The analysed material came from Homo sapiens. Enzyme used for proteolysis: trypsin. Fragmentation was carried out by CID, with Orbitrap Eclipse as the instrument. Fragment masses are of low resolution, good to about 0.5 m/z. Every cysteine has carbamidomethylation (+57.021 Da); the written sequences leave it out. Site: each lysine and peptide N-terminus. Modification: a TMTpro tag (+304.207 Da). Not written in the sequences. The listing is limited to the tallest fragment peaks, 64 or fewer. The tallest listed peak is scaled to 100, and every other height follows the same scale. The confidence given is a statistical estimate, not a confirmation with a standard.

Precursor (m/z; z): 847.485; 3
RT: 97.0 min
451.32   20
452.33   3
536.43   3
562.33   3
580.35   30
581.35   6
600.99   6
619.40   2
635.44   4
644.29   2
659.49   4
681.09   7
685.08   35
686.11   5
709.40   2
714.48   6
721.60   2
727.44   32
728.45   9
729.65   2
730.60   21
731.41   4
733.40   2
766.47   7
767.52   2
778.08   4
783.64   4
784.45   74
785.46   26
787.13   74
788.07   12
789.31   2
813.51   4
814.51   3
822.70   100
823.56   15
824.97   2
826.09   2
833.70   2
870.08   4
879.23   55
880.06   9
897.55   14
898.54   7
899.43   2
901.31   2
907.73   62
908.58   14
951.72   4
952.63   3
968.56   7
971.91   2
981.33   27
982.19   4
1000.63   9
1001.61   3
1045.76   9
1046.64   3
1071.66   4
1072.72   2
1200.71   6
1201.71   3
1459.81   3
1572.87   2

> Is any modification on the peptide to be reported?
No.

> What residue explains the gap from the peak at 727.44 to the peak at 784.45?
Between the peaks lies a gap of 57.01, matching glycine (G), for which the residue mass is 57.02.

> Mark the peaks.
451.32 y1, 580.35 y2, 727.44 y3, 784.45 y4, 897.55 y5, 968.56 y6, 659.49 b3, 1000.63 b7, 1071.66 b8, 1200.71 b9, 600.99 b9++, 681.09 b10++, 1459.81 b11, 730.60 b11++, 1572.87 b12, 787.13 b12++, 822.70 b13++, 879.23 b14++, 907.73 b15++, 981.33 b16++, 562.33 y2-H2O, 709.40 y3-H2O, 766.47 y4-H2O, 778.08 b12-H2O++, 813.51 b13-H2O++, 870.08 b14-H2O++, 1045.76 b17++ or y17-H2O++, 452.33 y1 isotope, 581.35 y2 isotope, 728.45 y3 isotope, 785.46 y4 isotope, 1001.61 b7 isotope, 1072.72 b8 isotope, 1201.71 b9 isotope

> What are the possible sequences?
QLIQGGVAECVLALGFEK
Chance of being right: 99%
Competing matches: none found

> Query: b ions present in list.
b3, b7, b8, b9, b10, b11, b12, b13, b14, b15 and b16.

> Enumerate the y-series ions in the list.
y1, y2, y3, y4, y5 and y6.